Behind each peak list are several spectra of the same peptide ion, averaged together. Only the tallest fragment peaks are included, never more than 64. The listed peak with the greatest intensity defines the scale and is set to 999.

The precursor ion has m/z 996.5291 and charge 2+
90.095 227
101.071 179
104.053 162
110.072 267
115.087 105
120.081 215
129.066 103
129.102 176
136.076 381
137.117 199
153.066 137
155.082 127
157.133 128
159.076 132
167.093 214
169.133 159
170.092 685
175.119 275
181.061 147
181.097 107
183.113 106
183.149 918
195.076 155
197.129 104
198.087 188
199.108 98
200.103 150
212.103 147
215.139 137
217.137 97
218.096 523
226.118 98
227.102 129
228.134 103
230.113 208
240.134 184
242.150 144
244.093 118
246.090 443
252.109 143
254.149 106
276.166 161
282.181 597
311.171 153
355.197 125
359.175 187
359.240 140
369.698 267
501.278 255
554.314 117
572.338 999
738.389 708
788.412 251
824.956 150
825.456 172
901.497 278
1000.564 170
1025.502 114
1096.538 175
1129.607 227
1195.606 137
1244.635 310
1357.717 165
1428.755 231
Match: GSLPIALDEVITD(cam)GHK(cam)R(cam)
Reliability: long shot
Competing matches: GSLPIALDE(cam)VITDGHK(cam)R(cam), long shot; GSLPIALDEVITD(cam)GH(cam)KR(cam), long shot; GSLPIALD(cam)EVITDGHK(cam)R(cam), long shot
Localization is not certain.
Labelled peaks for the leading candidate: 110.072 -> Imm-H | 788.412 -> b15++ | 240.134 -> b3-H2O | 355.197 -> b4 | 554.314 -> y3

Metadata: The sample was taken from Escherichia coli. Precursor fragmentation: HCD.